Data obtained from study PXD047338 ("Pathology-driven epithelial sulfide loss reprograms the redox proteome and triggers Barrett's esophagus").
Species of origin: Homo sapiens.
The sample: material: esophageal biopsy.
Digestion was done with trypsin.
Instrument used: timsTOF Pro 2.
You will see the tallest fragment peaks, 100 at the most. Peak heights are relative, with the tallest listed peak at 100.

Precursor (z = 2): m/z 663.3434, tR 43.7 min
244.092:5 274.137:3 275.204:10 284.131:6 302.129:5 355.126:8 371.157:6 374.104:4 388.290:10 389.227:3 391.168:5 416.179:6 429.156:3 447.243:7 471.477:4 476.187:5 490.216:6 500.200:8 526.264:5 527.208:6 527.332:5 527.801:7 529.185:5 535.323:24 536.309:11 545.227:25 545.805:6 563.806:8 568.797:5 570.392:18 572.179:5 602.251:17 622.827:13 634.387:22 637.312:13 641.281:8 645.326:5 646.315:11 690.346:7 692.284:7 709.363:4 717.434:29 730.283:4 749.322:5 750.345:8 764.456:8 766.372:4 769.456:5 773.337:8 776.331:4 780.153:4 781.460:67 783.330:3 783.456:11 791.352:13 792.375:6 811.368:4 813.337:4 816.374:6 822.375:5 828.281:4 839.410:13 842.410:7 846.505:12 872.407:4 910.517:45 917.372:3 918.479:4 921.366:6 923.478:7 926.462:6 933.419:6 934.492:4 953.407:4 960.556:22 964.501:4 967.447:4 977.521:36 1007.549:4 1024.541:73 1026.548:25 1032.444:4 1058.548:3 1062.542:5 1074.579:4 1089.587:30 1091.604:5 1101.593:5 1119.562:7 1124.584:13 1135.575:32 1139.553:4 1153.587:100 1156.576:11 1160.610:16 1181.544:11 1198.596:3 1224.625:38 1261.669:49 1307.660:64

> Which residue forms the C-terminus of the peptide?
K, that is, lysine.

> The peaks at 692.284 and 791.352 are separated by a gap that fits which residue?
The spacing comes out at 99.068. That corresponds to valine (V), residue mass 99.068.

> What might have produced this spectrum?
TAENEFVM[Oxidation]LKK
Confidence: 99%

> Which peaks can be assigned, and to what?
244.092 -> int. EN, 274.137 -> a_3, 275.204 -> y_2, 302.129 -> b_3, 388.290 -> y_3, 416.179 -> b_4, 447.243 -> y_7-NH3++, 527.208 -> b_5-H2O, 535.323 -> y_4, 570.392 -> y_5-CH4SO, 634.387 -> y_5, 692.284 -> b_6, 773.337 -> b_7-H2O, 781.460 -> y_6, 791.352 -> b_7, 846.505 -> y_7-CH4SO, 921.366 -> b_8-NH3, 1024.541 -> y_8, 1089.587 -> y_9-CH4SO, 1135.575 -> y_9-H2O, 1153.587 -> y_9, 1224.625 -> y_10

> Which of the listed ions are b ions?
b3, b4, b6 and b7.

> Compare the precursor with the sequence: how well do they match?
Calc. m/z 663.3421, error +1.9 ppm.

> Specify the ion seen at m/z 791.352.
It is b_7 at m/z 791.352: the first 7 residues (TAENEFV), charge 1+.